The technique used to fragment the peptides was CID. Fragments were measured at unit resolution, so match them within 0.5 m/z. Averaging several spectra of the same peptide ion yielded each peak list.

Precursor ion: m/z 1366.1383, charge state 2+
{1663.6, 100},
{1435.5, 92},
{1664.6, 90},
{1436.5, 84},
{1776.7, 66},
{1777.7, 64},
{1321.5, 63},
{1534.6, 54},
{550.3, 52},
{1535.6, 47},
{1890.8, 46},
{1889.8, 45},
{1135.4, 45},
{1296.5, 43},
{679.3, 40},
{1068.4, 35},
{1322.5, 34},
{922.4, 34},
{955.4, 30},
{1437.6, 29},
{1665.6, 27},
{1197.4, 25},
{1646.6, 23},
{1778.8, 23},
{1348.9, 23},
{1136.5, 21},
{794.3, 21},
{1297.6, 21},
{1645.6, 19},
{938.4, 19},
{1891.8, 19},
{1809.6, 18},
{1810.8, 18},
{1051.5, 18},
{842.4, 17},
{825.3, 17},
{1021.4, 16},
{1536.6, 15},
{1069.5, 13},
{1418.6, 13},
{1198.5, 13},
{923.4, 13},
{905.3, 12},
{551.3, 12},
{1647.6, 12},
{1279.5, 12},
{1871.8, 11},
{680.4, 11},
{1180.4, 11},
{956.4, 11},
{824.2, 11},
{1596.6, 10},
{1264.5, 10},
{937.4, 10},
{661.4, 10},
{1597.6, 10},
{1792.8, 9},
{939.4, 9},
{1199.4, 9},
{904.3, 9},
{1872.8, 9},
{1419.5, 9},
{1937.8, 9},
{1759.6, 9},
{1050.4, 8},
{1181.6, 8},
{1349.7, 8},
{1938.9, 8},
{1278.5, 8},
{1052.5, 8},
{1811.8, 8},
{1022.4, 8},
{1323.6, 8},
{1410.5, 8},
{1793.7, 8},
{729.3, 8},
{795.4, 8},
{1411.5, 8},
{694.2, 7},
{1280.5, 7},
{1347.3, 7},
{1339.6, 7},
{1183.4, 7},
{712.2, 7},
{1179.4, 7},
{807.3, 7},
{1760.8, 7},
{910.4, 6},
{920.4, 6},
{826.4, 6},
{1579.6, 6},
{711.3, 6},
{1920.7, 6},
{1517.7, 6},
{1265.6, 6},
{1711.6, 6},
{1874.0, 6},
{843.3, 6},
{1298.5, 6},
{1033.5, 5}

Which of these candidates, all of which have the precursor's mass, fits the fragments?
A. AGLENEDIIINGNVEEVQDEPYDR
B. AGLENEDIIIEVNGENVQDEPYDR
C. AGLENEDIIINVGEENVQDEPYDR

B = AGLENEDIIIEVNGENVQDEPYDR. Matches among the b and y ions: 15 for A, 23 for B and 17 for C.

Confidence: 99%
Fragment ions: {"y4": 550.3, "y4 isotope": 551.3, "y5": 679.3, "y5 isotope": 680.4, "b7-H2O": 711.3, "b7-NH3": 712.2, "b7": 729.3, "y6": 794.3, "y6 isotope": 795.4, "b8-H2O": 824.2, "b8-NH3": 825.3, "b8-NH3 isotope": 826.4, "b8": 842.4, "b8 isotope": 843.3, "y7-H2O": 904.3, "y7-NH3": 905.3, "y7": 922.4, "y7 isotope": 923.4, "b9-H2O": 937.4, "b9-NH3": 938.4, "b9-NH3 isotope": 939.4, "b9": 955.4, "b9 isotope": 956.4, "y8": 1021.4, "y8 isotope": 1022.4, "b10-H2O or y18-H2O^2": 1050.4, "b10-NH3": 1051.5, "b10-NH3 isotope": 1052.5, "b10": 1068.4, "b10 isotope": 1069.5, "y9": 1135.4, "y9 isotope": 1136.5, "b11-H2O": 1179.4, "b11-NH3": 1180.4, "b11-NH3 isotope": 1181.6, "b11": 1197.4, "b11 isotope": 1198.5, "y10": 1264.5, "y10 isotope": 1265.6, "b12-H2O": 1278.5, "b12-NH3": 1279.5, "b12-NH3 isotope": 1280.5, "b12": 1296.5, "b12 isotope": 1297.6, "y11": 1321.5, "y11 isotope": 1322.5, "b13": 1410.5, "b13 isotope": 1411.5, "y12": 1435.5, "y12 isotope": 1436.5, "y13-NH3": 1517.7, "y13": 1534.6, "y13 isotope": 1535.6, "b15-NH3": 1579.6, "b15": 1596.6, "b15 isotope": 1597.6, "y14-H2O": 1645.6, "y14-NH3": 1646.6, "y14-NH3 isotope": 1647.6, "y14": 1663.6, "y14 isotope": 1664.6, "y15": 1776.7, "y15 isotope": 1777.7, "b17-NH3": 1792.8, "b17-NH3 isotope": 1793.7, "y16-H2O": 1871.8, "y16": 1889.8, "y16 isotope": 1890.8, "b18-NH3": 1920.7, "b18": 1937.8, "b18 isotope": 1938.9}